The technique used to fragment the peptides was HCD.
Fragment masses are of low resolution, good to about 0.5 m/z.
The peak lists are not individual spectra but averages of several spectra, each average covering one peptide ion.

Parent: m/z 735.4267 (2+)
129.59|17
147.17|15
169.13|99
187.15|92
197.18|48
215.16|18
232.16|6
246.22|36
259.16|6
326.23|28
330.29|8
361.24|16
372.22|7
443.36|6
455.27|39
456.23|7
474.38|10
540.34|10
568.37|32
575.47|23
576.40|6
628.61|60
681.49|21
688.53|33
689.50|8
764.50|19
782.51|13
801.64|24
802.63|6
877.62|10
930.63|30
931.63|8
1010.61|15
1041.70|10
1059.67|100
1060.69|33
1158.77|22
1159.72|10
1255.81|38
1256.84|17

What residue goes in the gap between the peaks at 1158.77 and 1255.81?
Difference 97.04, in line with proline (P) (residue mass 97.05).

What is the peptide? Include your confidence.
TIPVEEILTIDVK
Posterior probability: 0.99
Other candidates: none close

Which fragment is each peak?
y1+ +K at 147.17, y2+ +V at 246.22, y3+ +D at 361.24, y4+ +I at 474.38, y5+ +T at 575.47, y6+ +L at 688.53, y7+ +I at 801.64, y8+ +E at 930.63, y9+ +E at 1059.67, y10+ +V at 1158.77, y11+ +P at 1255.81, y11++ at 628.61, b2+ +TI at 215.16, b5+ +PVE at 540.34, b7+ +EI at 782.51, y9-H2O+ at 1041.70, b2-H2O+ at 197.18, b7-H2O+ at 764.50, b8-H2O+ at 877.62, a2+ at 187.15, y5+ iso1 at 576.40, y6+ iso1 at 689.50, y7+ iso1 at 802.63, y8+ iso1 at 931.63, y9+ iso1 at 1060.69, y10+ iso1 at 1159.72, y11+ iso1 at 1256.84

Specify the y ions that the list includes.
y1, y2, y3, y4, y5, y6, y7, y8, y9, y10 and y11.

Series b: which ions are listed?
b2, b5 and b7.

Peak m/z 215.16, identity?
mz=215.16; ion=b2+; description=the first 2 residues (TI), charge 1+

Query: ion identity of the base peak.
The annotation at m/z 1059.67 is y9+, which stands for the last 9 residues (EEILTIDVK), charge 1+.